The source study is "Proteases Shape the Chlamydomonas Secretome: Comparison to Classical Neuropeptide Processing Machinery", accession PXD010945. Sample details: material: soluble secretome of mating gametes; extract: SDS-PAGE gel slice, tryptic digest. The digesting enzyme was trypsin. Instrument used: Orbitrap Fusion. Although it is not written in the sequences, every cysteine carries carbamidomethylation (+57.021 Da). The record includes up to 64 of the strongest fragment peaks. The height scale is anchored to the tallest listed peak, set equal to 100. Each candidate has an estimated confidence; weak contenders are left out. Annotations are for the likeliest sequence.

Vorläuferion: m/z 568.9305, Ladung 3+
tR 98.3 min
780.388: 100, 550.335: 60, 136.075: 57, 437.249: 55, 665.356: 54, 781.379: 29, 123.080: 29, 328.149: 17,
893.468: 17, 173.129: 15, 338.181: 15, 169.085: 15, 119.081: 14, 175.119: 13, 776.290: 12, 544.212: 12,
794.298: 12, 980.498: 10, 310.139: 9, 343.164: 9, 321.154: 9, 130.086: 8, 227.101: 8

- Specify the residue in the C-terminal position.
  Arginine (R).

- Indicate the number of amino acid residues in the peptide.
  Its length is 14 residues.

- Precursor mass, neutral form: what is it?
  Take the m/z, subtract 1.00728, multiply what remains by 3, and you get 1703.770 Da.

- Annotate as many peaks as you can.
  immonium Y at 136.075, y1 at 175.119, internal PE at 227.101, internal PET-H2O at 310.139, y2-NH3 at 321.154, internal PET at 328.149, y2 at 338.181, y3 at 437.249, b5-H2O at 544.212, y4 at 550.335, y5 at 665.356, y6 at 780.388, b7-H2O at 794.298, y7 at 893.468, y8 at 980.498

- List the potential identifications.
  #1 M(+15.99)SPETYSLDDIVYR (confidence 99%)